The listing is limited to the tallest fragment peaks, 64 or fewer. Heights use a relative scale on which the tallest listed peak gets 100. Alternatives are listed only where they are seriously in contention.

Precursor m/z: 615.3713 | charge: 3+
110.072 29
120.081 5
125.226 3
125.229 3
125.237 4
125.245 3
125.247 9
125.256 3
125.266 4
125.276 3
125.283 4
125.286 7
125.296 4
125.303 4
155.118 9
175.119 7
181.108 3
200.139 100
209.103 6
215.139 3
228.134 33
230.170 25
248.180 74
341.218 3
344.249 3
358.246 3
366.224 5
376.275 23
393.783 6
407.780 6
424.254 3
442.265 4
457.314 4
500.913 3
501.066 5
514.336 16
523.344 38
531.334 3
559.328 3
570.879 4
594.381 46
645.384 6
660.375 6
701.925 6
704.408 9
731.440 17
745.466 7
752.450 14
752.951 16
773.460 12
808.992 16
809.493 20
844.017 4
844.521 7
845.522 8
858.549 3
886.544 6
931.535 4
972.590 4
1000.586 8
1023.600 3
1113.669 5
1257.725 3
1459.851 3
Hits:
#1 (tmt)-GLLTLSE(cam)LHAFK(tmt) - 0.35
Neutral mass: 1843.092 Da
Peak labels:
110.072	H immonium
120.081	F immonium
230.170	cleaved tag
366.224	y(4)++
376.275	y(1)
523.344	y(2)
594.381	y(3)
731.440	y(4)
844.521	y(5)
972.590	a(7)
1000.586	b(7)
1113.669	b(8)

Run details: Species sampled: Gadus morhua. Recorded for this sample: material: liver. The protein sample was treated with trypsin for digestion. The instrument was Q Exactive, and the fragmentation method was HCD.